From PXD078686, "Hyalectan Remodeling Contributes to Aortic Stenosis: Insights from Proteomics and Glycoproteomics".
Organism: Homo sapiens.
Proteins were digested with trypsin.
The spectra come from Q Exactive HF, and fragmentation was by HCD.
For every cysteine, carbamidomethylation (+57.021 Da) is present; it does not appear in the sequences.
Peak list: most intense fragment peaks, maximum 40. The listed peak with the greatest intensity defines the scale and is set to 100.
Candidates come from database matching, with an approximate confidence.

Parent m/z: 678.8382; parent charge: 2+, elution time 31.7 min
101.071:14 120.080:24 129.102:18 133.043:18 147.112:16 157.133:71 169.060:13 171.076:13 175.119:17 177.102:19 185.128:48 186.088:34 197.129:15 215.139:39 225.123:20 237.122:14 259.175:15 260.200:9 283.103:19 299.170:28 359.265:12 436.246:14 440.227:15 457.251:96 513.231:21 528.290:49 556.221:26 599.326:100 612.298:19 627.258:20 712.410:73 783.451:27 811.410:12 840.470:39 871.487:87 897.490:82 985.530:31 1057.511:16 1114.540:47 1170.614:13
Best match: ELGCGGALAAPGGAR
Reliability: 0.99
Also possible: -
PTMs: only the fixed ones | Elemental formula: C55H93N19O19S | Error: +0.2 ppm | Intensity explained: 69% | Cleavages seen: 10 of 14 | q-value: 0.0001 | From protein: Soluble scavenger receptor cysteine-rich domain-containing protein SSC5D (SSC5D, A1L4H1) | Protein positions: 238-252 | Measured neutral mass: 1355.662 Da | Order not shown by the fragments: E1-L2, P11-A14
Matched peaks: 599.326 -> y7, 457.251 -> y5, 897.490 -> y11, 712.410 -> y8, 157.133 -> AL-CO internal, 528.290 -> y6, 185.128 -> AL internal, 1114.540 -> y13, 215.139 -> a2, 840.470 -> y10, 186.088 -> GGA internal, 299.170 -> GGAL internal, 783.451 -> y9, 556.221 -> b6-H2O, 225.123 -> b2-H2O, 627.258 -> b7-H2O, 133.043 -> imm(C(cam)), 175.119 -> y1, 1057.511 -> y12, 440.227 -> y5-NH3